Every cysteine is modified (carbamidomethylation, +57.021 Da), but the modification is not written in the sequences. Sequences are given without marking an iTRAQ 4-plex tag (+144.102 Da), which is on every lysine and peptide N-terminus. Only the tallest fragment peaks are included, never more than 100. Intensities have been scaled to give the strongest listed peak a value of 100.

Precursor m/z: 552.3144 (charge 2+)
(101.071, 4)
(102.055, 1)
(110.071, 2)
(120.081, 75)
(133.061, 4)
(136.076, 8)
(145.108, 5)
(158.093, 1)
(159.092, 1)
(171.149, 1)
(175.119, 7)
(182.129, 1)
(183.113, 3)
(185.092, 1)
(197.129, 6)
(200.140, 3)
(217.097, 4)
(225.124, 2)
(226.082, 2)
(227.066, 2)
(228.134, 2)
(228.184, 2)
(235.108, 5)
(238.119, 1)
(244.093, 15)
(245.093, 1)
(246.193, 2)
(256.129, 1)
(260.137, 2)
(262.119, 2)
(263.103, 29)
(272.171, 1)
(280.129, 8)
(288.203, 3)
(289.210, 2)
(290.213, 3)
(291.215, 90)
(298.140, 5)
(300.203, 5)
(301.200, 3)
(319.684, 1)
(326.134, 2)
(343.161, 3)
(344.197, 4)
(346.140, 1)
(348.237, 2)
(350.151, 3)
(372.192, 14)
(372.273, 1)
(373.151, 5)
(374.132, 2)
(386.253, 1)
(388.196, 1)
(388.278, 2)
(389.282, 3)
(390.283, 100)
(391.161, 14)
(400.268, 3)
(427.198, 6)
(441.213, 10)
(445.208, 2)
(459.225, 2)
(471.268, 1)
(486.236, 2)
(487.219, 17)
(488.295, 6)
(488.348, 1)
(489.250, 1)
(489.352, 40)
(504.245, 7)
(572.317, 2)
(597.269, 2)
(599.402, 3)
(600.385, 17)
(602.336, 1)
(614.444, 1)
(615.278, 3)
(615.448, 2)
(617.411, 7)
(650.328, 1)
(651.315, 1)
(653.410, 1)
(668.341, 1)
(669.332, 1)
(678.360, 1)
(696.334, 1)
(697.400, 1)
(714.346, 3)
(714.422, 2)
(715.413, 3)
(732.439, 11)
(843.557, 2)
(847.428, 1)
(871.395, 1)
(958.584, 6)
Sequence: EDPEVVK [80%]
Identified fragments: 390.283 is y2, 291.215 is y1, 489.352 is y3, 600.385 is y4-H2O, 145.108 is cleaved tag, 714.346 is b5, 615.278 is b4, 486.236 is b3, 597.269 is b4-H2O, 102.055 is immonium E, 696.334 is b5-H2O, 372.273 is y2-H2O

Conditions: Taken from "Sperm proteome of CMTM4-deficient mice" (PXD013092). Species of origin: Mus musculus. Sample conditions: material: sperm; itraq mix: Cmtm4 knockout and wild type. Digested with trypsin. Acquired on Q Exactive.